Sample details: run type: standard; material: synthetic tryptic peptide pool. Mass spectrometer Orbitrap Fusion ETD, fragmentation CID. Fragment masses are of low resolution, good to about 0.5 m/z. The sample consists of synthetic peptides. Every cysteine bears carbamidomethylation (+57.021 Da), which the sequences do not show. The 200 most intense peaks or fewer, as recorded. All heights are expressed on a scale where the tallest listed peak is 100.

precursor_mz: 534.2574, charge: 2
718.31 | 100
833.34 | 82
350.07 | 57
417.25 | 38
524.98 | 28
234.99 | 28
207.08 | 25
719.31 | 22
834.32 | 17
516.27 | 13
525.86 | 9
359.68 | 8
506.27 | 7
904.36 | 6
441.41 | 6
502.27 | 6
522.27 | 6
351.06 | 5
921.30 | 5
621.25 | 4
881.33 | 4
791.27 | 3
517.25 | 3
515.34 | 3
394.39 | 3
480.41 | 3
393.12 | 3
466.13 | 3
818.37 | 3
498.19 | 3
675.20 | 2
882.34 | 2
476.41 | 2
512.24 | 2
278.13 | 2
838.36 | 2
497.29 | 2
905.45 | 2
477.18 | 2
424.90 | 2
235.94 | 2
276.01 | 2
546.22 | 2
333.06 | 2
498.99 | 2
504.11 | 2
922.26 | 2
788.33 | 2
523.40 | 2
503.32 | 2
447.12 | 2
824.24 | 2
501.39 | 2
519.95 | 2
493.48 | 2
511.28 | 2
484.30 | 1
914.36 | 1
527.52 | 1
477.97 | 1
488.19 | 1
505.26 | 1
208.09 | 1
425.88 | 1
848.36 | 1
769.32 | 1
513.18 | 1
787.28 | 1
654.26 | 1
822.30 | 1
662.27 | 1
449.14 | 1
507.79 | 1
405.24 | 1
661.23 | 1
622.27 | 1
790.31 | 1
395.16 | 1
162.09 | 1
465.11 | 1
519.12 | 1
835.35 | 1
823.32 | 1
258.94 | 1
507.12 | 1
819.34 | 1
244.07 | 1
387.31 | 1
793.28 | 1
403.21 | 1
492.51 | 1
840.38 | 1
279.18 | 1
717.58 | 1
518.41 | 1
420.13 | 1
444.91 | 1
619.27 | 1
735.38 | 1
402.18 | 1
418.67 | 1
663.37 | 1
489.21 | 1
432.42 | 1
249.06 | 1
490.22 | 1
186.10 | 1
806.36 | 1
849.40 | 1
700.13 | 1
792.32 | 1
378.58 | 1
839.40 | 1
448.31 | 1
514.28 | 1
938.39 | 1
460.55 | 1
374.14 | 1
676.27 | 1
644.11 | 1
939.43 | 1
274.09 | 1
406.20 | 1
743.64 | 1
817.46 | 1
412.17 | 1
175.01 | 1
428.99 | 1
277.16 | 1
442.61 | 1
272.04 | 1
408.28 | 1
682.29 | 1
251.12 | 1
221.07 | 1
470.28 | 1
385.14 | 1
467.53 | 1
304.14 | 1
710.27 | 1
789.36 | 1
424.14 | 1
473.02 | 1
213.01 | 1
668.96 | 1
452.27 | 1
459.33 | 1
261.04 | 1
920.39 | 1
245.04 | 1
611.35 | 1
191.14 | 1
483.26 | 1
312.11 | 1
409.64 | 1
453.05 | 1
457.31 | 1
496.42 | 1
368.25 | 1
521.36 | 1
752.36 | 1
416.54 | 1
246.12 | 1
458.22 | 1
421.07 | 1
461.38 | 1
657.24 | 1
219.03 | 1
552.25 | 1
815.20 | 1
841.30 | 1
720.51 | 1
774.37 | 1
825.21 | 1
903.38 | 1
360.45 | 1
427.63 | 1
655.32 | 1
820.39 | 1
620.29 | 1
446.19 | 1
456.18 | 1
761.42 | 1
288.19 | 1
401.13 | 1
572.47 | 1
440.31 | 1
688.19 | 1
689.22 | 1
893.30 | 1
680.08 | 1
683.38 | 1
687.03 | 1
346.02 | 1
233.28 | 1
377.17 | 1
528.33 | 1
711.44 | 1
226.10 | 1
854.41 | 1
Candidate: YADPVEM(ox)VK 99%
Modified residues: oxidation on M7 | Monoisotopic mass: 1066.5005 Da | Intensity explained: 65% | Cleavages seen: 7 of 8 | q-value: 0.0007 | Measured neutral mass: 1066.500 Da
Fragment assignments:
a2	207.08
b2	234.99
b3	350.07
b3 iso1	351.06
y6^2	359.68
y3	393.12
y7^2	417.25
y4	522.27
y4 iso1	523.40
precursor-H2O^2	524.98
y5	621.25
y5 iso1	622.27
b6	675.20
b6 iso1	676.27
y6	718.31
y6 iso1	719.31
y7	833.34
y7 iso1	834.32
y8	904.36
y8 iso1	905.45
b8	921.30
b8 iso1	922.26